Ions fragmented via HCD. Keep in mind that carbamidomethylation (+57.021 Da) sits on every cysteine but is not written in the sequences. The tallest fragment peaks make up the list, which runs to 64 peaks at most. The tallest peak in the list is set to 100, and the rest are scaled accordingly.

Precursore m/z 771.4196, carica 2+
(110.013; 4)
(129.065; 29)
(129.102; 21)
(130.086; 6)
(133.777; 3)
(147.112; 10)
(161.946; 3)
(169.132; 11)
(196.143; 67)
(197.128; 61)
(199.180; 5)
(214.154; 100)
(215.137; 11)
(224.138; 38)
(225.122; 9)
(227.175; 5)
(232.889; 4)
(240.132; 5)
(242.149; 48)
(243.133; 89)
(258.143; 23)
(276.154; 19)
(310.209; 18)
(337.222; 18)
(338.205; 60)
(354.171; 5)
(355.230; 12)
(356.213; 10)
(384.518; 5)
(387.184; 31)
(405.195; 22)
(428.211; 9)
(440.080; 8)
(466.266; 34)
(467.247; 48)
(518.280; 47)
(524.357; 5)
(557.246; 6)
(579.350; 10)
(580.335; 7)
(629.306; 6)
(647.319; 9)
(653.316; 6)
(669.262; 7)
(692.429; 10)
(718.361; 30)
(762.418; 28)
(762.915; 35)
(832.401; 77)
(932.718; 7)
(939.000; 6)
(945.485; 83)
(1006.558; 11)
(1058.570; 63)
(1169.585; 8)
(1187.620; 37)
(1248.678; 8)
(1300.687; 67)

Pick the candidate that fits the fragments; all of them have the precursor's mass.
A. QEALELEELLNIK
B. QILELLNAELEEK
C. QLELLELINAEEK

The answer is B, QILELLNAELEEK. b and y ions that find a matching peak: 1 for A, 13 for B and 7 for C.

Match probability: 99%
Identified fragments:
ion	m/z
a2	214.15
internal-LE	243.13
y8	945.49
y7	832.40
y11	1300.69
y9	1058.57
b3-NH3	338.21
b4-NH3	467.25
b2	242.15
y4	518.28
b2-H2O	224.14
y10	1187.62
prec-NH3^2+	762.92
b4-H2O	466.27
y3-H2O	387.18
y6	718.36
prec-H2O^2+	762.42
y2-H2O	258.14
y3	405.20
y1-H2O	129.10
y2	276.15
b3-H2O	337.22
b3	355.23
b9-H2O	1006.56
internal-LE-CO	215.14
y1	147.11
b6-H2O	692.43
b5-H2O	579.35
internal-LNAE	428.21
b2-NH3	225.12
y5	647.32
b11-H2O	1248.68
b5-NH3	580.34
y5-H2O	629.31
y1-NH3	130.09
internal-IL-CO	199.18
internal-IL	227.18